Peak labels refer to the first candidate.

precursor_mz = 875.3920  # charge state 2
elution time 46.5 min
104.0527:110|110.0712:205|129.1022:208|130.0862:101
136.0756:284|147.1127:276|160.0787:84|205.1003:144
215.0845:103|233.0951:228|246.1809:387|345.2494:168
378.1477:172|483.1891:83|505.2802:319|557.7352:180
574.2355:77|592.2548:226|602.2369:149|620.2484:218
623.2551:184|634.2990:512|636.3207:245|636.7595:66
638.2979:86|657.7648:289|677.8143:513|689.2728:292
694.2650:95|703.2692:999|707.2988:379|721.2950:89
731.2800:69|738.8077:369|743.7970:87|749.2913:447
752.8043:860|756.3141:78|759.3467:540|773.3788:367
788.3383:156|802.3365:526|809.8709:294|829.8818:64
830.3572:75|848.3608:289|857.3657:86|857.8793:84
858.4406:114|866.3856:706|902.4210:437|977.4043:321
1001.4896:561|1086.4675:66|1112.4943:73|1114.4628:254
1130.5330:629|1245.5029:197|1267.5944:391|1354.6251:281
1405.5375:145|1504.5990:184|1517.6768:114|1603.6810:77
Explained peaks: 104.0527 Imm-M, 110.0712 Imm-H, 129.1022 y1-H2O, 130.0862 y1-NH3, 136.0756 Imm-Y, 147.1127 y1, 205.1003 a2, 215.0845 b2-H2O, 233.0951 b2, 246.1809 y2, 345.2494 y3, 378.1477 b3-H2O, 483.1891 b4, 505.2802 y4, 557.7352 b9++, 592.2548 a5, 602.2369 b5-H2O, 620.2484 b5, 623.2551 b10++, 634.2990 y10++, 636.3207 y5, 677.8143 y11++, 694.2650 b11-H2O++, 703.2692 b11++, 721.2950 a6, 731.2800 b6-H2O, 743.7970 b12-H2O++, 749.2913 b6, 752.8043 b12++, 759.3467 y12++, 773.3788 y6, 802.3365 b13++, 809.8709 y13++, 830.3572 b7-H2O, 848.3608 b7, 866.3856 parent-H2O++, 902.4210 y7, 977.4043 b8, 1001.4896 y8, 1086.4675 a9, 1114.4628 b9, 1130.5330 y9, 1245.5029 b10, 1267.5944 y10, 1354.6251 y11, 1405.5375 b11, 1504.5990 b12, 1517.6768 y12, 1603.6810 b13
Best match: MTYSHEVEHMC[Carbamidomethyl]VVK (very high, 99%)
PTMs: carbamidomethylation on C11
Precursor error: +0.6 ppm
Matched intensity: 86%
Backbone bonds with an ion: 13 of 13
Stretches of unproven order: none

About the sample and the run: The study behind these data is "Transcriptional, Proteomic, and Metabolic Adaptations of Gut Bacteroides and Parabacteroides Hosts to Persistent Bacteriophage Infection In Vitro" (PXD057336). Proteolysis: trypsin. These are HCD spectra acquired on Orbitrap Exploris 480.